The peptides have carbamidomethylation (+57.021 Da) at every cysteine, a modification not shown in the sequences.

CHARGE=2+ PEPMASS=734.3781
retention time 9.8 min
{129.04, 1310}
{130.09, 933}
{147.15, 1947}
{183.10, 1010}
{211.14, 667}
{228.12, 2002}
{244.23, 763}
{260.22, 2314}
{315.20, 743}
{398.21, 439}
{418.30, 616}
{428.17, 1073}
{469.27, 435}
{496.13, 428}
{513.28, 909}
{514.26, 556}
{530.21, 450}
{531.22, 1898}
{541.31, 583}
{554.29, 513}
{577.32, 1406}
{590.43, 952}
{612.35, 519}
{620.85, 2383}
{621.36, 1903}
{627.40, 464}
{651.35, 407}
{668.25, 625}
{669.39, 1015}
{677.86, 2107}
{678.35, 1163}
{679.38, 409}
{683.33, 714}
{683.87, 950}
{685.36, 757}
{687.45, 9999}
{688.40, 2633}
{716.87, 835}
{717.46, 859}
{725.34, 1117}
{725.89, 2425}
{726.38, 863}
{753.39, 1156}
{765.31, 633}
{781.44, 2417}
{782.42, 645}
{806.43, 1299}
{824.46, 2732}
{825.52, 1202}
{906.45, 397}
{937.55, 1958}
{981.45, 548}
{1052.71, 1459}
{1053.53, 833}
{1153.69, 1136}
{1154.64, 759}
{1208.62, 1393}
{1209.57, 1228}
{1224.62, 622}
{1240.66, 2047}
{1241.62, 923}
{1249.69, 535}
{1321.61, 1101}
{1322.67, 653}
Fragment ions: 147.15 y1 +K, 260.22 y2 +I, 590.43 y5 +NSE, 687.45 y6 +P, 824.46 y7 +H, 937.55 y8 +I, 469.27 y8²⁺, 1052.71 y9 +D, 1153.69 y10 +T, 577.32 y10²⁺, 1240.66 y11 +S, 620.85 y11²⁺, 677.86 y12²⁺ +N, 228.12 b2 +LN, 315.20 b3 +S, 531.22 b5 +TD, 781.44 b7 +IH, 1208.62 b11, 1321.61 b12 +I, 806.43 y7-H2O, 211.14 b2-NH3, 398.21 b4-H2O, 513.28 b5-H2O, 627.40 b6-NH3, 753.39 a7, 725.34 precursor-H2O²⁺, 688.40 y6 isotope, 782.42 b7 isotope, 825.52 y7 isotope, 1053.53 y9 isotope, 1154.64 y10 isotope, 1209.57 b11 isotope, 1241.62 y11 isotope, 1322.67 b12 isotope
Assignment: LNSTDIHPNSEIK [confident, 99%]
Mods: none
Chemical formula: C62H102N18O23
Calculated monoisotopic mass: 1466.7365 Da
Matched intensity: 69%
Cleavages seen: 10 of 12
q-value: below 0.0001
Organism: Nitrosopumilus maritimus
Neutral mass: 1466.742 Da

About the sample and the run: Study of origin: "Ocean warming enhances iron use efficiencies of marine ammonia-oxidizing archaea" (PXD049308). This one is from Nitrosopumilus maritimus SCM1. Recorded for this sample: strain: SCM1; material: whole cells; medium: trace metal clean medium with 1 mM ammonia. Digestion was done with trypsin. Mass spectrometer used: Orbitrap Fusion. The fragment scans are low resolution (about ±0.5 m/z).